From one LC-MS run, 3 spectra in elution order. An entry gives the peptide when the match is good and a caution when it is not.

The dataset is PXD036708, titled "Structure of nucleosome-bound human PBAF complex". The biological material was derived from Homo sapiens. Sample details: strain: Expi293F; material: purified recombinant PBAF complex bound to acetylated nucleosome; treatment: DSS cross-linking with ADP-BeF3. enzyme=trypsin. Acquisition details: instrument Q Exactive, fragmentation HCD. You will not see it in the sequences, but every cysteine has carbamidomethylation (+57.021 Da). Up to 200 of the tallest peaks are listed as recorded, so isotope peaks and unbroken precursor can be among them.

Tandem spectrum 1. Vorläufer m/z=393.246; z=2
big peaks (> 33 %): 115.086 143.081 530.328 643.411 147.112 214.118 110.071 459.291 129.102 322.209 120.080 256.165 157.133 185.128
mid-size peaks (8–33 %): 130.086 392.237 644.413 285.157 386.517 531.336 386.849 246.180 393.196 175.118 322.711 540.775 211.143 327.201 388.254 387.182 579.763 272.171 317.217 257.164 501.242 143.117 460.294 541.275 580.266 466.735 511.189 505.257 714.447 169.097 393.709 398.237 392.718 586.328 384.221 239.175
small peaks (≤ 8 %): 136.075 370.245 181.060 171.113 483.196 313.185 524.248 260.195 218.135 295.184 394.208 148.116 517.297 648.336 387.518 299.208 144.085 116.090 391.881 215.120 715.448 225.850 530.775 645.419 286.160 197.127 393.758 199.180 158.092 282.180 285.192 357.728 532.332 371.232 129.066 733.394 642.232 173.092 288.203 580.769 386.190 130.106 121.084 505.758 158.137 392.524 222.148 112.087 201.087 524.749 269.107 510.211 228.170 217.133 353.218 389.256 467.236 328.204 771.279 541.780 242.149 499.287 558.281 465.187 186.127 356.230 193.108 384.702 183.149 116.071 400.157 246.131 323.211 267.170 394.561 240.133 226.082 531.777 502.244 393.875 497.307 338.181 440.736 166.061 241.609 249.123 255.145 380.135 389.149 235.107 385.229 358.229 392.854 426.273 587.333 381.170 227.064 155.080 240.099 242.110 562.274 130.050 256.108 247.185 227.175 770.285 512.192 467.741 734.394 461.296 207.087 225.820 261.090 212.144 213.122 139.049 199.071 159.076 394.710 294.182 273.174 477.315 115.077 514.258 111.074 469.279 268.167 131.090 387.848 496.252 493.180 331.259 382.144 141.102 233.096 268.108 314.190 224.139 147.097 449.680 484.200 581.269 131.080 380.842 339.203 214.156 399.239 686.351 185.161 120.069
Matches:
- AALAAAAVK (confidence 0.99)
Explained peaks: 115.086 a2, 116.090 a2 M+1, 129.102 y1-H2O, 130.086 y1-NH3, 130.106 y1-H2O M+1, 131.090 y1-NH3 M+1, 143.081 b2, 143.117 int(AV-CO), 144.085 b2 M+1, 147.112 y1, 148.116 y1 M+1, 157.133 int(AL-CO), 158.137 int(AL-CO) M+1, 171.113 int(AV), 185.128 int(AL), 214.118 int(AAA), 215.120 int(AAA) M+1, 228.170 a3, 242.149 int(AAV), 246.180 y2, 247.185 y2 M+1, 256.165 b3, 285.157 int(AAAA), 286.160 int(AAAA) M+1, 299.208 y3-H2O, 313.185 int(AAAV), 314.190 int(AAAV) M+1, 317.217 y3, 322.209 y7^2+, 322.711 y7^2+ M+1, 323.211 y7^2+ M+2, 327.201 b4, 328.204 b4 M+1, 357.728 y8^2+, 358.229 y8^2+ M+1, 370.245 y4-H2O, 388.254 y4, 389.256 y4 M+1, 398.237 b5, 399.239 b5 M+1, 459.291 y5, 460.294 y5 M+1, 461.296 y5 M+2, 469.279 b6, 530.328 y6, 531.336 y6 M+1, 643.411 y7, 644.413 y7 M+1, 645.419 y7 M+2, 714.447 y8, 715.448 y8 M+1

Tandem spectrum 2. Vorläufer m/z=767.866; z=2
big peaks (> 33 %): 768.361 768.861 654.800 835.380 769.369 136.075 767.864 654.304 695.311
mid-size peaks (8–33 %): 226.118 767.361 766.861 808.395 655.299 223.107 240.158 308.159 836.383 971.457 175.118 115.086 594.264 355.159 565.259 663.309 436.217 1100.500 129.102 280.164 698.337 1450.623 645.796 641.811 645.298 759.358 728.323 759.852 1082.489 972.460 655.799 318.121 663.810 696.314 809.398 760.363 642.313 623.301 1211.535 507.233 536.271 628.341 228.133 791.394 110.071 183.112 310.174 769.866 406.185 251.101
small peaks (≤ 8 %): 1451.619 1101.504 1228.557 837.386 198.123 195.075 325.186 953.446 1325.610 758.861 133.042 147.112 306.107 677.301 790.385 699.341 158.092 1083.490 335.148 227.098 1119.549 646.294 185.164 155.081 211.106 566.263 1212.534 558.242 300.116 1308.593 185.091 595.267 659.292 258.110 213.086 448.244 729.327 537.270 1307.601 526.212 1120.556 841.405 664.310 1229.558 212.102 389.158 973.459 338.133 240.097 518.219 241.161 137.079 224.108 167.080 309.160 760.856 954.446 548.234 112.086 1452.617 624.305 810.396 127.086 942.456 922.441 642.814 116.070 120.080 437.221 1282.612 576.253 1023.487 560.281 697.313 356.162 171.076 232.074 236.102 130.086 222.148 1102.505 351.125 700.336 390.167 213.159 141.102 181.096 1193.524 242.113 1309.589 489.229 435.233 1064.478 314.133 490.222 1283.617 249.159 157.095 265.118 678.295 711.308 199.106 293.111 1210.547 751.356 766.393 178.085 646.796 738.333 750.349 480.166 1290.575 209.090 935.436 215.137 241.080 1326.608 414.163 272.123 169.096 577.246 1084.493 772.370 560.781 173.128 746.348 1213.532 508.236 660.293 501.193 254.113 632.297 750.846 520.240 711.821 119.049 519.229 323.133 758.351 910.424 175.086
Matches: unidentified

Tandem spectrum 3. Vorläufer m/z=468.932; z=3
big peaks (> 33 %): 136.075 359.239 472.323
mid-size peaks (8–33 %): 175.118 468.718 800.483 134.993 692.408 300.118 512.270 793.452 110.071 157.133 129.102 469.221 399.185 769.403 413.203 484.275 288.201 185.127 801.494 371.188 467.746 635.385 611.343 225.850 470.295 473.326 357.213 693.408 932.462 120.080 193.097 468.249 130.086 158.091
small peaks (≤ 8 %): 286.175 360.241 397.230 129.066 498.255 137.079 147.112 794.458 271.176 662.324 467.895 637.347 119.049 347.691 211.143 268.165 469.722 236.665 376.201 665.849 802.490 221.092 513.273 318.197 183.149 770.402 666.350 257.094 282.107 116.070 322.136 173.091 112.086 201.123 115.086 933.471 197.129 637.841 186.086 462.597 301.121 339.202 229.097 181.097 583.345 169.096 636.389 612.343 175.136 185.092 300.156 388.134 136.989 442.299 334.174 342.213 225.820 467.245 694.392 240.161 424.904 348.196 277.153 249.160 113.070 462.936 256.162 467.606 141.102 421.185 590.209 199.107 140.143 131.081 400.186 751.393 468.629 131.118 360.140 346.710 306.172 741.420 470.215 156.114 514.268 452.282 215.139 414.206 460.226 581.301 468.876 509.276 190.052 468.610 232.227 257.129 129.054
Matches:
- LPSDVVTGYLALR picked at isotope +1 (confidence 0.99)
Explained peaks: 112.086 R-NH3 immonium, 136.075 Y immonium, 137.079 Y immonium M+1, 157.133 int(LA-CO), 158.091 y1-NH3, 175.118 y1, 183.149 a2, 185.092 int(PS), 185.127 int(LA), 193.097 int(GY-CO), 201.123 int(VT), 211.143 b2, 221.092 int(GY), 236.665 y4^2+, 249.160 int(YL-CO), 271.176 y2-NH3, 277.153 int(YL), 282.107 int(PSD-H2O), 288.201 y2, 300.118 int(PSD), 301.121 int(PSD) M+1, 318.197 y5^2+, 322.136 int(TGY), 334.174 int(GYL), 342.213 y3-NH3, 346.710 y6^2+, 357.213 int(VVTG), 359.239 y3, 360.241 y3 M+1, 397.230 y7^2+, 399.185 int(PSDV), 400.186 int(PSDV) M+1, 413.203 b4, 414.206 b4 M+1, 462.597 precursor-H2O^3+, 462.936 precursor-H2O^3+ M+1, 472.323 y4, 473.326 y4 M+1, 484.275 a5, 498.255 int(PSDVV), 512.270 b5, 513.273 b5 M+1, 583.345 a6, 611.343 b6, 612.343 b6 M+1, 635.385 y5, 636.389 y5 M+1, 637.347 y12-NH3^2+, 692.408 y6, 693.408 y6 M+1, 751.393 b8-H2O, 769.403 b8, 770.402 b8 M+1, 793.452 y7, 794.458 y7 M+1, 932.462 b9, 933.471 b9 M+1